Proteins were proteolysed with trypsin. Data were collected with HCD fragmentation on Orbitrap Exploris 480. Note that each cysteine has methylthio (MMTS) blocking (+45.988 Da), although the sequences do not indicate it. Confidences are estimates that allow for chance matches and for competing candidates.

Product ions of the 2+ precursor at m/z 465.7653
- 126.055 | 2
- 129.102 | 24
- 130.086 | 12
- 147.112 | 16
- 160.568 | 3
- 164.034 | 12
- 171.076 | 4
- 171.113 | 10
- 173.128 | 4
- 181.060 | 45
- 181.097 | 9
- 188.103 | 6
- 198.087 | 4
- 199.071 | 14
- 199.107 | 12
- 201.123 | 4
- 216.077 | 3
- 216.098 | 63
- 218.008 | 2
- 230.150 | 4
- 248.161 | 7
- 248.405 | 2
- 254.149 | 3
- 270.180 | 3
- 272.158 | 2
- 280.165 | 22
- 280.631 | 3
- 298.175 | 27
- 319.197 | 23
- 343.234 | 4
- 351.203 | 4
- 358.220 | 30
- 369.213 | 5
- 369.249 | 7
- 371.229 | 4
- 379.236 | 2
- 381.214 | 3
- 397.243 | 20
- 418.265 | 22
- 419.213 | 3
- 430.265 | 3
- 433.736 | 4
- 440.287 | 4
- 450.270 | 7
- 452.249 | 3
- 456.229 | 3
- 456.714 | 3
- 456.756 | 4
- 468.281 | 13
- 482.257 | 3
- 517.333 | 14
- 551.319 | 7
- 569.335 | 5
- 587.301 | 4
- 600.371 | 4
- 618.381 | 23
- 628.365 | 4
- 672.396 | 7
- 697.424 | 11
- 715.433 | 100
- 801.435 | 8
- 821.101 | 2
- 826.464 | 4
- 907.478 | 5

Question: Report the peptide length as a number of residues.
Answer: It contains 9 residues.

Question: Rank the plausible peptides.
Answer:
1. SQPTVVATK | 99%

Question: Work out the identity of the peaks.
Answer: 129.102 = y1-H2O | 130.086 = y1-NH3 | 147.112 = y1 | 171.113 = int(VA) | 181.097 = int(PT-H2O) | 188.103 = a2 | 198.087 = b2-H2O | 199.071 = b2-NH3 | 199.107 = int(PT) | 201.123 = y4-NH3^2+ | 216.098 = b2 | 230.150 = y2-H2O | 248.161 = y2 | 254.149 = int(VAT-H2O) | 270.180 = int(VVA) | 272.158 = int(VAT) | 280.165 = int(PTV-H2O) | 298.175 = int(PTV) | 319.197 = y3 | 358.220 = y7^2+ | 371.229 = int(TVVA) | 397.243 = int(PTVV) | 418.265 = y4 | 456.756 = p-H2O^2+ | 468.281 = int(PTVVA) | 517.333 = y5 | 600.371 = y6-H2O | 618.381 = y6 | 697.424 = y7-H2O | 715.433 = y7 | 826.464 = y8-NH3